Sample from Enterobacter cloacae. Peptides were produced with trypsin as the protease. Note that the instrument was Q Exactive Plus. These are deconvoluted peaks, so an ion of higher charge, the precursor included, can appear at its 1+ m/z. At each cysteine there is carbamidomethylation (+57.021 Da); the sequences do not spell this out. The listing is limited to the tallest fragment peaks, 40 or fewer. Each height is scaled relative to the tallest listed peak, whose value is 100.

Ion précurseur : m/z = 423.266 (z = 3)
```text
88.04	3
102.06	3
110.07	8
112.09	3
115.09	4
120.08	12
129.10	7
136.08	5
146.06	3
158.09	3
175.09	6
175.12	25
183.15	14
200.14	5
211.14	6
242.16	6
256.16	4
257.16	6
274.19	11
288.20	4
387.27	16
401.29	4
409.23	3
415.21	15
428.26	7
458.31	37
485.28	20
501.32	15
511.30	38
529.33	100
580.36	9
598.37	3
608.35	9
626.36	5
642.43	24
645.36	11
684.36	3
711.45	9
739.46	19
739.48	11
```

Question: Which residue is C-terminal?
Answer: R (arginine).

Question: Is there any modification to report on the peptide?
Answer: No modification to report.

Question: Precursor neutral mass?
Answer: 1266.776 Da [(m/z − 1.00728) × 3].

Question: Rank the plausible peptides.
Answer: RITGTPLAALVR - secure, 99%

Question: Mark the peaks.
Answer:
m/z 511.30: b5-H2O
m/z 458.31: y4
m/z 175.12: y1
m/z 642.43: y6
m/z 387.27: y3
m/z 183.15: internal PL-CO
m/z 274.19: y2
m/z 739.48: y7
m/z 608.35: b6-H2O
m/z 428.26: b4
m/z 257.16: y2-NH3
m/z 211.14: internal PL
m/z 626.36: b6
m/z 256.16: internal LAA
m/z 598.37: a6
m/z 158.09: y1-NH3
m/z 112.09: imm R-NH3

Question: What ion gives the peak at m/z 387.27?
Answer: m/z 387.27 corresponds to y3, i.e. the last 3 residues (LVR), charge 1+.